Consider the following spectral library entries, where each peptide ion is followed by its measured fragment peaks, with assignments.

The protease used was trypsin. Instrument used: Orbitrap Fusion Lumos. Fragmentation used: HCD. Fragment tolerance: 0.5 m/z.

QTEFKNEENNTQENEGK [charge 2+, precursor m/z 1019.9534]
1534.75: 12 y13+i
1533.79: 16 y13
1406.62: 32 y12+i
1405.64: 30 y12
1388.65: 15 y12-NH3
1291.52: 18 y11
1042.91: 14
1033.48: 15 y9
1012.01: 89
1011.21: 100 p-H2O^2
1003.53: 40
1002.62: 41
994.34: 12
989.63: 12
985.49: 13
956.74: 12
947.55: 10
938.34: 10
919.50: 17 y8
906.42: 10
895.94: 12
877.49: 12 b7
856.50: 14
828.51: 15
805.35: 11 y7
787.50: 15
778.99: 11
775.94: 11
767.74: 15
731.42: 10 b6-NH3
714.47: 12
713.43: 10
712.00: 11
704.33: 23 y6
687.45: 11
576.28: 19 y5
447.23: 13 y4
359.16: 15 b3
341.13: 14 b3-H2O
204.04: 17 y2
ID confidence: 99%

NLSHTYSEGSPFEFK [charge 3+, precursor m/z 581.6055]
1028.49: 14 y9+i
1027.50: 30 y9
901.53: 22
900.57: 58
899.57: 100
895.45: 17
828.53: 25
812.42: 25 y7+i
811.42: 50 y7
803.44: 14 b7
754.44: 23 y6
749.52: 16 y13-H2O^2
716.38: 22
715.41: 44
668.42: 33 y5+i
667.41: 89 y5
601.38: 31
573.42: 15
572.50: 22
571.25: 15
570.32: 21 y4
565.23: 19
564.29: 30
554.25: 14
553.32: 15 b5
452.37: 17 b4
423.29: 14 y3
397.24: 14 y7-H2O^2
374.18: 24
342.12: 14
335.32: 17
334.32: 77 y5^2
321.25: 18
294.23: 29 y2
263.16: 32
235.15: 75
225.15: 21
201.12: 14
200.17: 42 a2
185.18: 14
ID confidence: 99%

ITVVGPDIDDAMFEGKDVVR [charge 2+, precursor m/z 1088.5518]
1864.04: 19 y17+i
1862.94: 25 y17
1765.88: 47
1764.94: 76 y16+i
1763.93: 91 y16
1746.98: 18
1708.95: 20
1707.96: 45 y15+i
1706.94: 58 y15
1495.68: 14 y13+i
1494.81: 18 y13
1418.76: 13
1382.75: 36 y12+i
1381.68: 54 y12
1267.71: 25 y11+i
1266.65: 29 y11
1152.62: 33 y10+i
1151.54: 44 y10
1081.61: 17
1080.72: 16 y9
1079.90: 15 p-H2O^2
982.18: 17
950.41: 19 y8+i
949.55: 26 y8
932.24: 64 y17^2
883.48: 20
882.74: 100 y16^2
873.90: 20 y16-H2O^2 or y16-NH3^2
855.11: 13
854.27: 67 y15^2
802.49: 15 y7
700.46: 17
684.28: 13
673.40: 36 y6
454.27: 18
373.13: 23 y3
296.22: 66 b3-H2O
270.15: 15
215.24: 17 b2
197.08: 19 b2-H2O
ID confidence: 99%

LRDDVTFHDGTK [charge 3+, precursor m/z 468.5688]
848.44: 7 b7+i
847.46: 12 b7
824.45: 4
823.42: 5
822.40: 14
819.49: 5
806.43: 4
805.46: 6 y7
804.45: 4
725.37: 11
724.37: 35
723.41: 100
705.40: 5
704.38: 8 y6
700.40: 9 b6
682.42: 7 b6-H2O
638.63: 6
622.31: 16
620.52: 8
600.36: 4 b5+i
599.34: 14 b5
579.02: 7 b10^2
558.30: 6 y5+i
557.28: 16 y5
550.46: 14 b9^2
521.30: 8
501.34: 8 b4+i
500.30: 23 b4
462.68: 6
459.46: 9
420.27: 7 y4
403.36: 7
402.51: 4
352.76: 5 y6^2
305.19: 5 y3
286.30: 4
279.27: 8 y5^2
253.12: 5 b2-NH3
213.18: 12
185.17: 33
ID confidence: 99%

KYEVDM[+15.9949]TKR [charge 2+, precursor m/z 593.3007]
1058.48: 20 y8+i
1057.58: 29 y8
994.51: 14
993.56: 28 b8-H2O
985.61: 6
895.44: 15 y7+i
894.45: 38 y7
831.40: 12
830.50: 24
766.41: 7 y6+i
765.42: 18 y6
702.38: 6
701.41: 7
666.37: 10 y5
635.35: 5 b5
602.38: 6
585.40: 13
584.63: 28 p-H2O^2
576.32: 6
575.52: 8
562.35: 5
561.53: 100
553.46: 8
552.70: 18
551.39: 10 y4
529.40: 23 y8^2
497.27: 9
492.41: 6 a4
487.30: 9
447.47: 7
404.30: 6
356.08: 10
355.10: 50
298.94: 6
292.20: 8 b2
285.05: 10
274.14: 5 b2-H2O
247.19: 5
221.10: 6
175.14: 11 y1
ID confidence: 99%